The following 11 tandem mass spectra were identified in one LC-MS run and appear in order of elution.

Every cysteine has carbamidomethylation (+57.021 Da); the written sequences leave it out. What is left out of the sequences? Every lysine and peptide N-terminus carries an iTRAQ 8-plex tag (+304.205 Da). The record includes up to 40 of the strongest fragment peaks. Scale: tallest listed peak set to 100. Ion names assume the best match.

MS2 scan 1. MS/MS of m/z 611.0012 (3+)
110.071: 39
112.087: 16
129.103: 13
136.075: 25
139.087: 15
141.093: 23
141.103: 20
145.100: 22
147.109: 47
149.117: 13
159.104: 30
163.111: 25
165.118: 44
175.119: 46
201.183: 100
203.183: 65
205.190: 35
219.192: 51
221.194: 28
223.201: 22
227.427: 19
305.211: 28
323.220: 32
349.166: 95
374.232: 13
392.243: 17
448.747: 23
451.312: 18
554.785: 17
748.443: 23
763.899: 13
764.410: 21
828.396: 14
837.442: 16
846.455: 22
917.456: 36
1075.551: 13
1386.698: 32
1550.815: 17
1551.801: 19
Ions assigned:
ion	m/z
y1 +K	451.312
y4 +PEA	748.443
b1 +S	392.243
b4 +FEC	828.396
immonium R-17	112.087
tag ion	305.211
Ranked matches:
1. SFECVRPEAK	0.90

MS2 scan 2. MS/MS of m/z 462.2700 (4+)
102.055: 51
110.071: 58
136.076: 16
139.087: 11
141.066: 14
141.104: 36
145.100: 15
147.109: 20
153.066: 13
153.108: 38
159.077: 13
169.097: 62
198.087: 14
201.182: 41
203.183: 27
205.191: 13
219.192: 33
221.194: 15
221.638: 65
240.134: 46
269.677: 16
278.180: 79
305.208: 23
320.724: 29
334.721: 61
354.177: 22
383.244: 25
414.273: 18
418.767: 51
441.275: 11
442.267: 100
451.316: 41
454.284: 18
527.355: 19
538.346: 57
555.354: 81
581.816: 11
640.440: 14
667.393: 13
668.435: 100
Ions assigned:
ion	m/z
y1 +K	451.316
y2 +S	538.346
y2^2+	269.677
y3 +E	667.393
b1 +H	442.267
b1^2+	221.638
b2 +L	555.354
b2^2+	278.180
b3 +I	668.435
b3^2+	334.721
b4^2+ +P	383.244
b5^2+ +A	418.767
b6^2+ +A	454.284
a1	414.273
a2	527.355
a3	640.440
int. TG-18	141.066
int. TG	159.077
int. PA	169.097
int. PAA	240.134
int. PAAN	354.177
immonium E	102.055
immonium H	110.071
tag ion	305.208
Ranked matches:
1. HLIPAANTGESK	0.99

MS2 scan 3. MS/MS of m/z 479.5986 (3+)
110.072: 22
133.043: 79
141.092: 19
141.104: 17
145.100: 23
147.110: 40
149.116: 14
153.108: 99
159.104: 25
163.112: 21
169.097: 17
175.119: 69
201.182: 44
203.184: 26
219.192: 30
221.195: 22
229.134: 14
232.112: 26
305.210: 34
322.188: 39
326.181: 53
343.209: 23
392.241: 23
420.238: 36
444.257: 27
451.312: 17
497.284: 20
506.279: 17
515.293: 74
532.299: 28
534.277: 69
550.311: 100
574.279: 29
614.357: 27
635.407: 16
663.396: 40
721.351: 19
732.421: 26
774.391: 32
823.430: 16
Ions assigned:
ion	m/z
y1 +R	175.119
y3 +PA	343.209
y4 +T	444.257
y5 +A	515.293
y6 +V	614.357
y7 +C	774.391
b1 +S	392.241
b3 +TG	550.311
b4 +L	663.396
b5 +C	823.430
y3-17	326.181
y5-18	497.284
b3-18	532.299
immonium C(cam)	133.043
tag ion	305.210
Ranked matches:
1. STGLCVATPAR	0.99

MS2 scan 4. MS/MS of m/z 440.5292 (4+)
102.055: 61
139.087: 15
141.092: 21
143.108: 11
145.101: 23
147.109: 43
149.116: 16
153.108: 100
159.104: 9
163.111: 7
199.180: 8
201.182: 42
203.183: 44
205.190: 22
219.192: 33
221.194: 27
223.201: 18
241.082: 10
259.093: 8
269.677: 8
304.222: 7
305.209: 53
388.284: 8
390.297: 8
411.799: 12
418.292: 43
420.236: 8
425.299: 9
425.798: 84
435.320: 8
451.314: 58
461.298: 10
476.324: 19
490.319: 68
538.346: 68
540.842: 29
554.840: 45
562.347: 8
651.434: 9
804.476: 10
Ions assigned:
ion	m/z
y1 +K	451.314
y2 +S	538.346
y2^2+	269.677
y3 +I	651.434
b1 +L	418.292
b2^2+ +K	425.798
b3^2+ +E	490.319
b4^2+ +E	554.840
a1	390.297
int. KEEI	804.476
immonium E	102.055
tag ion	305.209
Ranked matches:
1. LKEEISK	0.99

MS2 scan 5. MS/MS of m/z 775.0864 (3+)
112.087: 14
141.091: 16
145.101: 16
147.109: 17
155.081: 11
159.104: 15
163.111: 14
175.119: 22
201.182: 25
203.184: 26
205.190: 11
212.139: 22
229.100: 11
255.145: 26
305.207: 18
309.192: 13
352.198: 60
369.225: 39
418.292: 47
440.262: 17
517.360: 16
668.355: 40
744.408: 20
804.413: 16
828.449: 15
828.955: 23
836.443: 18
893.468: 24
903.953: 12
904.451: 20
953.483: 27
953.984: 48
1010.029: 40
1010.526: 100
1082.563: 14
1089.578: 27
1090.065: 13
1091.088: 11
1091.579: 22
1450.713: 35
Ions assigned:
ion	m/z
y1 +R	175.119
y3 +PP	369.225
y4 +A	440.262
y6 +PM	668.355
y8 +PA	836.443
y9 +G	893.468
y15	1450.713
y18^2+ +AER	903.953
y19^2+ +V	953.483
b1 +I	418.292
b2 +V	517.360
b12^2+	744.408
b14^2+ +PA	828.449
y2-17	255.145
y3-17	352.198
int. PG	155.081
int. PM	229.100
immonium R-17	112.087
b14^2+ M+1	828.955
y18^2+ M+1	904.451
y19^2+ M+1	953.984
Ranked matches:
1. IVAERPGTNSTGPAPMAPPR	0.90

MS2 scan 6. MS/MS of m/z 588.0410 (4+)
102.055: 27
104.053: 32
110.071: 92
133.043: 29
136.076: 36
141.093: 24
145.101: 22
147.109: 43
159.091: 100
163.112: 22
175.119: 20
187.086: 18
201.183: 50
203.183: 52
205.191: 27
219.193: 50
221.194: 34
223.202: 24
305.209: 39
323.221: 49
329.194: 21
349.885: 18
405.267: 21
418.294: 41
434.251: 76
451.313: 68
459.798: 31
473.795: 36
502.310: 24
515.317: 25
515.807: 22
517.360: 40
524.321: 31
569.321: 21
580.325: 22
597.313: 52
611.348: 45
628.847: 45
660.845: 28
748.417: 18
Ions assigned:
ion	m/z
y1 +R	175.119
y3 +PG	329.194
y9^2+	660.845
b1 +E	434.251
b2 +Y	597.313
y9-64^2+	628.847
a2	569.321
immonium E	102.055
immonium M	104.053
immonium Y	136.076
immonium W	159.091
tag ion	305.209
Ranked matches:
1. EYWMDPEGEM(+15.99)KPGR	0.85
2. EYWM(+15.99)DPEGEMKPGR	0.05
The peaks do not settle the modification site.

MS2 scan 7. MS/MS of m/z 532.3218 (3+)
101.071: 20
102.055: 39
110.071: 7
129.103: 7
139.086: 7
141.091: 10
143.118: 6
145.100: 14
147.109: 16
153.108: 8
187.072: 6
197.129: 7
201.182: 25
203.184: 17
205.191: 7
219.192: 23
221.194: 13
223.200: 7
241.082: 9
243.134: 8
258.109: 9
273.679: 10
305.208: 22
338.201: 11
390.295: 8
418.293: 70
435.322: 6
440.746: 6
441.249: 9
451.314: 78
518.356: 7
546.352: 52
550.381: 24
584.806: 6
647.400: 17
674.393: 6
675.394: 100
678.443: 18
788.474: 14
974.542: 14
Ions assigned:
ion	m/z
y1 +K	451.314
y2 +V	550.381
y4 +GA	678.443
b1 +L	418.293
b2 +Q	546.352
b3 +E	675.394
b4 +L	788.474
b6 +EG	974.542
a1	390.295
a2	518.356
a3	647.400
int. EG	187.072
int. EL	243.134
int. QE	258.109
immonium Q	101.071
immonium E	102.055
tag ion	305.208
Ranked matches:
1. LQELEGAVK	0.99

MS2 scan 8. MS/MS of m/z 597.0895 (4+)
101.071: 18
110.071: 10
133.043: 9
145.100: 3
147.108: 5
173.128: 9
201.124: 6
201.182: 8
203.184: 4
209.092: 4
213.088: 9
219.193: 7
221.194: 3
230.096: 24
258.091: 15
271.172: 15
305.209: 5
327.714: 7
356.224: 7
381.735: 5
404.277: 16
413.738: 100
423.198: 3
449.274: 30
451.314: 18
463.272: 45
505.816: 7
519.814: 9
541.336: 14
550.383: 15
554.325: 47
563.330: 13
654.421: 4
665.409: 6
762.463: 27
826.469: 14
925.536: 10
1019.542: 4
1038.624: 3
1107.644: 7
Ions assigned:
ion	m/z
y1 +K	451.314
y2 +V	550.383
y3 +D	665.409
y4 +P	762.463
y4^2+	381.735
y6 +PC	1019.542
b1 +V	404.277
b2 +H	541.336
b2^2+	271.172
b3 +L	654.421
b3^2+	327.714
b4^2+ +G	356.224
b5 +D	826.469
b5^2+	413.738
b6 +V	925.536
b6^2+	463.272
b7 +I	1038.624
b7^2+	519.814
b8^2+ +S	563.330
b8-18	1107.644
b8-18^2+	554.325
int. IS-28	173.128
int. IS	201.124
int. PD	213.088
int. PC-28	230.096
int. PC	258.091
int. HLGD	423.198
immonium Q	101.071
immonium H	110.071
immonium C(cam)	133.043
tag ion	305.209
Ranked matches:
1. VHLGDVISIQPCPDVK	0.99

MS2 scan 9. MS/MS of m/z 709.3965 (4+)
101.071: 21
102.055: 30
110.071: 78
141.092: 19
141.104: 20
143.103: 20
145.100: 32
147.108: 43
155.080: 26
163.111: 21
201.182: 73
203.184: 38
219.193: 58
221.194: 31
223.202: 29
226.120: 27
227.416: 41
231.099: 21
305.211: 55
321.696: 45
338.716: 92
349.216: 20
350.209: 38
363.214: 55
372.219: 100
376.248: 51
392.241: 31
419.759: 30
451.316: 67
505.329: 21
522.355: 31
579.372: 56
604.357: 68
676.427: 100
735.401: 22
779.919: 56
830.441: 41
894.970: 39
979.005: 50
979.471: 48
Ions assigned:
ion	m/z
y1 +K	451.316
y2 +A	522.355
y3 +G	579.372
y4 +P	676.427
y4^2+	338.716
b1 +A	376.248
b3 +LD	604.357
b4 +M	735.401
b6 +ED	979.471
b8^2+ +FK	779.919
b9^2+ +T	830.441
b10^2+ +E	894.970
y2-17	505.329
b12-18^2+	979.005
int. PG	155.080
int. TE	231.099
immonium E	102.055
tag ion	305.211
Ranked matches:
1. ALDMEDFKTEVSIAPGAK	0.99

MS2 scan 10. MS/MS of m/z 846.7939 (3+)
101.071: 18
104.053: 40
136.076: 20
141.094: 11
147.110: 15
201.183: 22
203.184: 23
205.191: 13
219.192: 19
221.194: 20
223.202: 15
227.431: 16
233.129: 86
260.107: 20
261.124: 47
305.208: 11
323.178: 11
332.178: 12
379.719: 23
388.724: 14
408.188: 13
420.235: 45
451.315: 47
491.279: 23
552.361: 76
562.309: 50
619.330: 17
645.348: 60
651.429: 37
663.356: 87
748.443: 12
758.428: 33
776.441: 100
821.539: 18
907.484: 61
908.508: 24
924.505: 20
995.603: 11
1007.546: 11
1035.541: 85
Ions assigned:
ion	m/z
y1 +K	451.315
y2 +T	552.361
y3 +V	651.429
y5 +GL	821.539
y7 +SS	995.603
b1 +D	420.235
b2 +A	491.279
b3 +A	562.309
b4 +T	663.356
b5 +I	776.441
b6 +M	907.484
b7 +Q	1035.541
b4-18	645.348
b5-18	758.428
a5	748.443
a7	1007.546
int. MQ	260.107
int. PYF	408.188
immonium Q	101.071
immonium M	104.053
immonium Y	136.076
tag ion	305.208
Ranked matches:
1. DAATIMQPYFTSSGLVTK	0.99

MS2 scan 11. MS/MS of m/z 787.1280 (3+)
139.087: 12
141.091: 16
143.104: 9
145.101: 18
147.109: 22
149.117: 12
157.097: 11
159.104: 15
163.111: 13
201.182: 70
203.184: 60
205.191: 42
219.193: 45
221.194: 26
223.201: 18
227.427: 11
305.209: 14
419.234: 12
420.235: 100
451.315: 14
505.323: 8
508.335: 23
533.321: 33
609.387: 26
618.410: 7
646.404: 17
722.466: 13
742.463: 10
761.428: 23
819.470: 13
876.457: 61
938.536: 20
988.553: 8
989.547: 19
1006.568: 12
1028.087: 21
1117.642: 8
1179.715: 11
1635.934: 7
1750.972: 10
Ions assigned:
ion	m/z
y1 +K	451.315
y2 +G	508.335
y3 +T	609.387
y4 +L	722.466
y6 +SE	938.536
y8^2+ +LK	742.463
b1 +D	420.235
b2 +L	533.321
b3 +L	646.404
b4 +D	761.428
b5 +D	876.457
b6 +L	989.547
b9^2+ +KSE	819.470
b10 +L	1750.972
a2	505.323
a3	618.410
tag ion	305.209
Ranked matches:
1. DLLDDLKSELTGK	0.99

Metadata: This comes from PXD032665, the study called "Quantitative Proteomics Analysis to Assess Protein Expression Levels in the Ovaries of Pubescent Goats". Derived from Capra hircus. Ovarian proteins extracted, trypsin digested, iTRAQ labelled and pooled; Easy-nLC 1200 C18 nano-LC (60 min gradient) coupled to Orbitrap Exploris 480, nano-ESI positive, data-dependent acquisition with HCD. Recorded for this sample: strain: Anhui white goat; material: ovary; itraq mix: prepubertal and pubertal ovaries. Digestion enzyme: trypsin.